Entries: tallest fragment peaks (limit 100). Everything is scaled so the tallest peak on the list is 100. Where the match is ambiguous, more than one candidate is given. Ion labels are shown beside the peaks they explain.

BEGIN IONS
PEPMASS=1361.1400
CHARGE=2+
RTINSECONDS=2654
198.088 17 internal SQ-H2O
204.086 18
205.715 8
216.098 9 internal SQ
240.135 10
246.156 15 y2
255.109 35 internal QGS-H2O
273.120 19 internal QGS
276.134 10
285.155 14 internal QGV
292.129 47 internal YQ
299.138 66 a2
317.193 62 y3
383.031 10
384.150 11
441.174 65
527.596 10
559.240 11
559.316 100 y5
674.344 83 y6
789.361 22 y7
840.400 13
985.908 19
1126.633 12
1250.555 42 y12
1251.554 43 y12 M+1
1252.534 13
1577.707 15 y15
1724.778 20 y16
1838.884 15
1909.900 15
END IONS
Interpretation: YYQGSQGVIFVLDSASSEDDLEAAR selected as M+1 - good, 90%
PTMs: none
Chemical formula: C118H178N30O44
Monoisotopic mass: 2719.2613 Da
From protein: ADP-ribosylation factor-like protein 15 (ARL15, Q9NXU5)
Protein positions: 96-120
Order taken from the database: Y1-I9, V11-D13, S14-E18, L21-E22, A24-R25

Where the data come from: Taxon: Homo sapiens. Sample conditions: material: urinary exosomes. Enzyme used for proteolysis: trypsin. The experiment used HCD for fragmentation.